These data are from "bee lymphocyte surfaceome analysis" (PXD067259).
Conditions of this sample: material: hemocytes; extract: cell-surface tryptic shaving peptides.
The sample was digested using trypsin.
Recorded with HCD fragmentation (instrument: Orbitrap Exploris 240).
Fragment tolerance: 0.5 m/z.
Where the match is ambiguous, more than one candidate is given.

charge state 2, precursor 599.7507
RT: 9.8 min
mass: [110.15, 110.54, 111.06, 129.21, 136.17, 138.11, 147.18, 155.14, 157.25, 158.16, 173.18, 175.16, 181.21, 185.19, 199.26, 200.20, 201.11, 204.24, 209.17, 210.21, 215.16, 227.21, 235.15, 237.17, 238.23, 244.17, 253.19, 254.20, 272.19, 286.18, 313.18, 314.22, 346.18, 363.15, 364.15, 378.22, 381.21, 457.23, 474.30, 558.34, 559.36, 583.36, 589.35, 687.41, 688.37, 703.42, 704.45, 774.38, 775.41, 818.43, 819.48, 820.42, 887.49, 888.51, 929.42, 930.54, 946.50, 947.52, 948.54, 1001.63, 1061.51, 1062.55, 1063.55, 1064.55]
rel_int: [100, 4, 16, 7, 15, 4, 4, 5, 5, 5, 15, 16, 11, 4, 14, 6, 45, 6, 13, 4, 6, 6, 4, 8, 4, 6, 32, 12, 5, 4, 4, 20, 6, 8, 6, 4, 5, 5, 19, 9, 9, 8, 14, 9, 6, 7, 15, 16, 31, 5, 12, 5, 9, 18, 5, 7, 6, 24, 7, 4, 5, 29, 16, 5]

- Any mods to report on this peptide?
  No modifications to list.

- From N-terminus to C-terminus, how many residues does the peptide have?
  Length: 9 residues.

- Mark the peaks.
  imm(Y)	136.17
y(1)-18	157.25
y(1)-17	158.16
y(1)	175.16
y(2)-17	215.16
b(2)-18	235.15
b(2)	253.19
b(3)-18	363.15
y(3)-17	378.22
b(3)	381.21
y(4)	558.34
y(5)	687.41
y(6)	818.43
y(7)-17	929.42
y(7)	946.50
y(8)	1061.51

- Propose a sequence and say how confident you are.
  HDQMEYYGR - 0.99

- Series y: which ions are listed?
  y1, y4, y5, y6, y7 and y8.

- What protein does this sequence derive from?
  Apolipophorins (LOC408961, A0A7M7SQ18), residues 1070 to 1078.

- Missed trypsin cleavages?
  There are none.